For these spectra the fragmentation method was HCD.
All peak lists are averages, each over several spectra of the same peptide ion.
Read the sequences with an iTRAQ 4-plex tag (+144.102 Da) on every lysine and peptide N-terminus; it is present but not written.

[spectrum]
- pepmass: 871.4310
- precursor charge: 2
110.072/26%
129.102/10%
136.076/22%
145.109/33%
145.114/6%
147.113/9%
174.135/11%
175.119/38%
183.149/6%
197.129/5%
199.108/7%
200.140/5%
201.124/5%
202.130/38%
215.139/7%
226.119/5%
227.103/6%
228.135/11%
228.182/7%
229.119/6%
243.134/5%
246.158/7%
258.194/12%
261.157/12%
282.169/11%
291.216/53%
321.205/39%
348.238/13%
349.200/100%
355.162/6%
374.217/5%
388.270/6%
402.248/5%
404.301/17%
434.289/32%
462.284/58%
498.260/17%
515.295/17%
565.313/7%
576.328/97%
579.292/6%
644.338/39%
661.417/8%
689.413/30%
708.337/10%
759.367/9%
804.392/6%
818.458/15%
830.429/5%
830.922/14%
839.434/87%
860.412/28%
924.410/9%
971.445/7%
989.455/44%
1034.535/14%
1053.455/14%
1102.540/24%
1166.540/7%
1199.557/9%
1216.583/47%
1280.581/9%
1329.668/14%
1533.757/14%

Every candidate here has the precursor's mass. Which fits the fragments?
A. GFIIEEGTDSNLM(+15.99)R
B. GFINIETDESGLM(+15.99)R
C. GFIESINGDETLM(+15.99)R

B, sequence GFINIETDESGLM(+15.99)R. Matched fragment ions of the b and y series: 5 for A, 14 for B and 5 for C.

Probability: 99%
Fragment annotation:
intact tag: 145.11
a1+: 174.14
y1+: 175.12
IN-CO internal: 200.14
b1+: 202.13
IE-CO internal: 215.14
IN internal: 228.14
IE internal: 243.13
FI internal: 261.16
a2+: 321.21
b2+: 349.20
a3+: 434.29
b3+: 462.28
y5-CH4SO+: 515.30
b4+: 576.33
y5+: 579.29
y6-CH4SO+: 644.34
a5+: 661.42
b5+: 689.41
y6+: 708.34
y7-CH4SO+: 759.37
b6+: 818.46
precursor-CH4SO++: 839.43
y8-CH4SO+: 860.41
y8+: 924.41
y9-CH4SO+: 989.46
b8+: 1034.54
y9+: 1053.46
y10-CH4SO+: 1102.54
y10+: 1166.54
y11-CH4SO+: 1216.58
y11+: 1280.58
y12-CH4SO+: 1329.67